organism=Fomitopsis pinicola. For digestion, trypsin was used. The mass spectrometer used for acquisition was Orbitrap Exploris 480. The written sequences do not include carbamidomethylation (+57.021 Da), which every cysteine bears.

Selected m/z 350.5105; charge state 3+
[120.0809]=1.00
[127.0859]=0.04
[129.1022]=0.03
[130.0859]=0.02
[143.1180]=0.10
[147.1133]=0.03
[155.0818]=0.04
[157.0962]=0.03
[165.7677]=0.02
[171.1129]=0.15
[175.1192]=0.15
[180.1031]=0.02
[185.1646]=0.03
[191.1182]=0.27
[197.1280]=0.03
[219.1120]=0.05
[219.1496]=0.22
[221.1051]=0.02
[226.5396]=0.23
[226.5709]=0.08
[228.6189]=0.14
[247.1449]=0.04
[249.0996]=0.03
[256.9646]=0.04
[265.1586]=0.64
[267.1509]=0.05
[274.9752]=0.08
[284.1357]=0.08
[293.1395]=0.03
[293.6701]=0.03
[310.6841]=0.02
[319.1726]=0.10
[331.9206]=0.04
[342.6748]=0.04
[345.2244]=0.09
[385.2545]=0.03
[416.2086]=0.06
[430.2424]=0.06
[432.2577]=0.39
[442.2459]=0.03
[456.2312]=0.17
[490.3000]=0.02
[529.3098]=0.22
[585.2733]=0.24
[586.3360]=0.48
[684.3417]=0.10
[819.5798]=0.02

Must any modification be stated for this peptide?
Modifications to report: none.

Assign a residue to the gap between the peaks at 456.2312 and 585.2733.
Taking the difference yields 129.0421, in agreement with glutamate (E), residue mass 129.0426.

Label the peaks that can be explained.
mz,ion
175.12,y1+ +R
319.17,y3+ +GS
456.23,y4+ +H
228.62,y4++
585.27,y5+ +E
293.14,y5++
684.34,y6+ +V
342.67,y6++
416.21,y7++ +F
219.11,b2+ +AF
284.14,y5-H2O++
191.12,a2+
219.15,int FV-CO
247.14,int FV
120.08,imm(F)

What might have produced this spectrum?
AFFVEHGSR
Estimated probability: 99%
Close rivals: nothing close

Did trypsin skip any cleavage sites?
No.

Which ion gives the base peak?
At m/z 120.0809 the ion is imm(F), which denotes the immonium ion of phenylalanine.

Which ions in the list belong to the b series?
b2.